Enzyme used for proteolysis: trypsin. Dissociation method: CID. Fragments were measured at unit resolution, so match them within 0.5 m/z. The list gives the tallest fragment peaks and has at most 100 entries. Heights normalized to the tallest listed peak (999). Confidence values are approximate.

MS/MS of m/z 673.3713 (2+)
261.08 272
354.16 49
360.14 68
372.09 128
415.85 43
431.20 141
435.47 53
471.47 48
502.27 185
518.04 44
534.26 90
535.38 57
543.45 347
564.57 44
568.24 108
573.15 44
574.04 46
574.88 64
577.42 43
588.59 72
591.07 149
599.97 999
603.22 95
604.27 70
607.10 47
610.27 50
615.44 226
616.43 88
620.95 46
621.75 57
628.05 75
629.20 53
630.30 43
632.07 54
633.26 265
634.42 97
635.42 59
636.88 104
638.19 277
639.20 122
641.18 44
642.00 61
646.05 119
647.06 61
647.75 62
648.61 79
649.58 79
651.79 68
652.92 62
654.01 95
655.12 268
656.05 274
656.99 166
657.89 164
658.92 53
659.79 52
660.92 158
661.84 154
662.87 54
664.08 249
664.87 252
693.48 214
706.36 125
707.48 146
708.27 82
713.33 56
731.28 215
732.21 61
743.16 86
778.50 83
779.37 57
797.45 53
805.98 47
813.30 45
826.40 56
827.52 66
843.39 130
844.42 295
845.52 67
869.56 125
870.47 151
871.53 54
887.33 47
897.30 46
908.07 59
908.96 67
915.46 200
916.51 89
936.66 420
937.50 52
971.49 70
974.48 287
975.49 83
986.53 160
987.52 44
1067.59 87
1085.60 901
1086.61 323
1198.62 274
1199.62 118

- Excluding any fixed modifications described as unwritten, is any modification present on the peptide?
  No, nothing to report.

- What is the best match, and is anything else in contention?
  VGSGAPVYLAAVLE - very strong, 99%

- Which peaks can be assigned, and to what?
  y2 at 261.08; b5-H2O at 354.16; y3 at 360.14; b5 at 372.09; y4 at 431.20; y5 at 502.27; b7 at 568.24; y6 at 615.44; y6 M+1 at 616.43; b8-H2O at 713.33; b8 at 731.28; b8 M+1 at 732.21; y7 at 778.50; b9-H2O at 826.40; b9 at 844.42; b9 M+1 at 845.52; b10 at 915.46; b10 M+1 at 916.51; y9 at 974.48; y9 M+1 at 975.49; b11 at 986.53; b11 M+1 at 987.52; b12-H2O at 1067.59; b12 at 1085.60; b12 M+1 at 1086.61; b13 at 1198.62; b13 M+1 at 1199.62

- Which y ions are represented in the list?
  y2, y3, y4, y5, y6, y7 and y9.

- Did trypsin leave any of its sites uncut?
  None were missed.

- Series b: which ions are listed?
  b5, b7, b8, b9, b10, b11, b12 and b13.